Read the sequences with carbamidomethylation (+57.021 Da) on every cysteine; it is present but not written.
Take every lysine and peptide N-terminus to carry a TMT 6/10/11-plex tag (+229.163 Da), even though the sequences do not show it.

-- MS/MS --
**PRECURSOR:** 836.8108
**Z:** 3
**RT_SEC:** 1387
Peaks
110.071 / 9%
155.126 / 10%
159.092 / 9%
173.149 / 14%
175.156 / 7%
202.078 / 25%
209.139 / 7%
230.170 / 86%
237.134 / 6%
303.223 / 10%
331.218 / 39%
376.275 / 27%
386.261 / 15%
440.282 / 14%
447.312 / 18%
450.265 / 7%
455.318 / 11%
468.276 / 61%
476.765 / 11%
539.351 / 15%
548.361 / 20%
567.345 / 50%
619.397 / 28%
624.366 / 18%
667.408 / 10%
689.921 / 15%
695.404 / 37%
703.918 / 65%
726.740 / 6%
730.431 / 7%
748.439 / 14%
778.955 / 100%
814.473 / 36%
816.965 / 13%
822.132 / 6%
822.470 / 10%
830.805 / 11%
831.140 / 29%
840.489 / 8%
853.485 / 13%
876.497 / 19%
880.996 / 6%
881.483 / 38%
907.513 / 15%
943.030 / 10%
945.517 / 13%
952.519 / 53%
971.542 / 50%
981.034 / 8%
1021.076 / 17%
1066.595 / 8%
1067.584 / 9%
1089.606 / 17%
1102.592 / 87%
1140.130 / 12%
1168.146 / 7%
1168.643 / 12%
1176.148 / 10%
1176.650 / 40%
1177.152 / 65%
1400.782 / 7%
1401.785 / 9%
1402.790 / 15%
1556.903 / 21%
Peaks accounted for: 376.275 is y(1); 447.312 is y(2); 548.361 is y(3); 619.397 is y(4); 748.439 is y(5); 876.497 is y(6); 1102.592 is y(8); 730.431 is y(9)^2+; 1556.903 is y(10); 778.955 is y(10)^2+; 814.473 is y(11)^2+; 907.513 is y(12)^2+; 943.030 is y(13)^2+; 971.542 is y(14)^2+; 1021.076 is y(15)^2+; 1089.606 is y(16)^2+; 726.740 is y(16)^3+; 331.218 is b(1); 468.276 is b(2); 567.345 is b(3); 624.366 is b(4); 695.404 is b(5); 881.483 is b(6); 952.519 is b(7); 476.765 is b(7)^2+; 703.918 is b(9)^2+; 816.965 is b(11)^2+; 880.996 is b(12)^2+; 945.517 is b(13)^2+; 981.034 is b(14)^2+; 450.265 is b(2)-H2O; 303.223 is a(1); 440.282 is a(2); 539.351 is a(3); 667.408 is a(5); 853.485 is a(6); 830.805 is precursor-H2O^3+; 831.140 is precursor-NH3^3+; 209.139 is int HV-CO; 237.134 is int HV; 455.318 is int PK; 110.071 is immonium H; 159.092 is immonium W; 230.170 is tag ion
Best candidate: THVGAWAPKPEQEATAK (confidence 99%)
Calculated mass: 2507.4105 Da | Precursor error: +0.0 ppm | Neutral mass: 2507.411 Da

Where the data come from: The sample was taken from Chryseobacterium sp. P567. The sample: strain: WX1; material: cells; time: 24 h; medium: doxycycline degradation medium. Digestion enzyme: trypsin. Instrument = Orbitrap Exploris 480; fragmentation = HCD.